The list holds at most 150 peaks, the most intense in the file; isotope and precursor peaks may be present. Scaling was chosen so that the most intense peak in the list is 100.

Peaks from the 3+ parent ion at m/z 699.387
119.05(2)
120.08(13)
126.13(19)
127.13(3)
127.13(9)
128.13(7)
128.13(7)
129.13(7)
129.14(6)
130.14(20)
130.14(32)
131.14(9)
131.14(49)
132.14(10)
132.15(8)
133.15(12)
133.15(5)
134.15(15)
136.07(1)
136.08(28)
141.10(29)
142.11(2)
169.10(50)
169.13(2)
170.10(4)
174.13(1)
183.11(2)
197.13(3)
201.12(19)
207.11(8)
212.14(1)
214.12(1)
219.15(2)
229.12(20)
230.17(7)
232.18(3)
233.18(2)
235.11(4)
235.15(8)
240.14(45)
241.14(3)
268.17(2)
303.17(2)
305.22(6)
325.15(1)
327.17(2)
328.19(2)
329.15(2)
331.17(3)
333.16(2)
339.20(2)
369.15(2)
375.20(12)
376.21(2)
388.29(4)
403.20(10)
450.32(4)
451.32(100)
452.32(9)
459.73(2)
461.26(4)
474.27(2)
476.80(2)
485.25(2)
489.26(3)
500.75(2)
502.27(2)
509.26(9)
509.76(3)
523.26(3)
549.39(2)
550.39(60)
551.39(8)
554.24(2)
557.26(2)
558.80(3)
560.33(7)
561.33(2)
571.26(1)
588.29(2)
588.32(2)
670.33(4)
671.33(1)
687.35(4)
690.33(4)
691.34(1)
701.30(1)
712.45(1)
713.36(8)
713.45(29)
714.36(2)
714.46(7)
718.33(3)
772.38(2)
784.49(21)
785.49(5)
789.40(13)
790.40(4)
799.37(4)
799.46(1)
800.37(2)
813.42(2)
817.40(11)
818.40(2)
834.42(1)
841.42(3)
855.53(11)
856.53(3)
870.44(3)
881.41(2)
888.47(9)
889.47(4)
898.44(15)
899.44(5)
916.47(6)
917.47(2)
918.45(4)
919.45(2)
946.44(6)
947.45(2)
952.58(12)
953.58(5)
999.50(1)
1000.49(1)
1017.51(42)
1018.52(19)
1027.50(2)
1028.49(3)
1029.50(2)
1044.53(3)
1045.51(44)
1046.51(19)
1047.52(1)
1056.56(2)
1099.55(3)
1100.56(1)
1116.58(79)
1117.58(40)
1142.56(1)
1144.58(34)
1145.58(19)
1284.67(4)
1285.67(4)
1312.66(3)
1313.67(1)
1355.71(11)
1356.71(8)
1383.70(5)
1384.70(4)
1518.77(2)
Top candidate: VEVNDRQGFVPAAYVK[TMTpro] (secure)
Modifications: a TMTpro tag on K16 | Elemental formula: C89[13C]7H151N23[15N]2O27 | Monoisotopic mass: 2095.1387 Da | Intensity explained: 84% | Cleavages seen: 13 of 15 | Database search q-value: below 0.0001 | Protein match: Spectrin alpha chain, non-erythrocytic 1 (Sptan1, P16546) | Residues: 1007-1022 | Taxon: Mus musculus | Measured neutral mass: 2095.139 Da
Annotated peaks: y1 = 451.32; y2 = 550.39; y3 = 713.45; y4 = 784.49; y5 = 855.53; y6 = 952.58; y6++ = 476.80; b2 = 229.12; b3 = 328.19; b5 = 557.26; b6 = 713.36; b7 = 841.42; b8 = 898.44; b9 = 1045.51; b9++ = 523.26; b10 = 1144.58; b12 = 1312.66; b13 = 1383.70; b8-NH3 = 881.41; b9-H2O = 1027.50; b9-NH3 = 1028.49; a2 = 201.12; a7 = 813.42; a8 = 870.44; a9 = 1017.51; a10 = 1116.58; a12 = 1284.67; a13 = 1355.71; internal PA-CO = 141.10; internal PA = 169.10; internal VP-CO = 169.13; internal VP = 197.13; internal AY-CO = 207.11; internal VN = 214.12; internal AY = 235.11; internal PAA = 240.14; internal VPA = 268.17; internal VND = 329.15; internal QGF = 333.16; internal VPAA = 339.20; internal PAAY = 403.20; internal VNDR = 485.25; internal RQGF = 489.26; internal PAAYV = 502.27; F immonium = 120.08; Y immonium = 136.08; cleaved tag = 305.22; reporter = 126.13; reporter = 127.13; reporter = 127.13; reporter = 128.13; reporter = 128.13; reporter = 129.13; reporter = 129.14; reporter = 130.14; reporter = 130.14; reporter = 131.14; reporter = 131.14; reporter = 132.14; reporter = 132.15; reporter = 133.15; reporter = 133.15; reporter = 134.15; internal PA-CO iso1 = 142.11; internal PA iso1 = 170.10; internal PAA iso1 = 241.14; y1 iso1 = 452.32; y2 iso1 = 551.39; b6 iso1 = 714.36; y3 iso1 = 714.46; y4 iso1 = 785.49; y5 iso1 = 856.53; b8 iso1 = 899.44; y6 iso1 = 953.58; a9 iso1 = 1018.52; b9-NH3 iso1 = 1029.50; b9 iso1 = 1046.51; b9 iso2 = 1047.52; a10 iso1 = 1117.58; b10 iso1 = 1145.58; a12 iso1 = 1285.67; b12 iso1 = 1313.67; a13 iso1 = 1356.71; b13 iso1 = 1384.70

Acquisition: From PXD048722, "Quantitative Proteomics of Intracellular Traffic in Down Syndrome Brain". This sample is of Mus musculus origin. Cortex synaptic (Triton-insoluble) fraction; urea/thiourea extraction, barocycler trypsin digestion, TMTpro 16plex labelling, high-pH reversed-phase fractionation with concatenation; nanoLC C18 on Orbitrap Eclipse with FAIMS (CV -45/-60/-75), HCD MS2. Experimental condition: strain: Ts65Dn x B6C3F1 offspring; material: cerebral cortex synaptic fraction; extract: Triton-insoluble synaptic fraction. The peptides result from digestion with trypsin.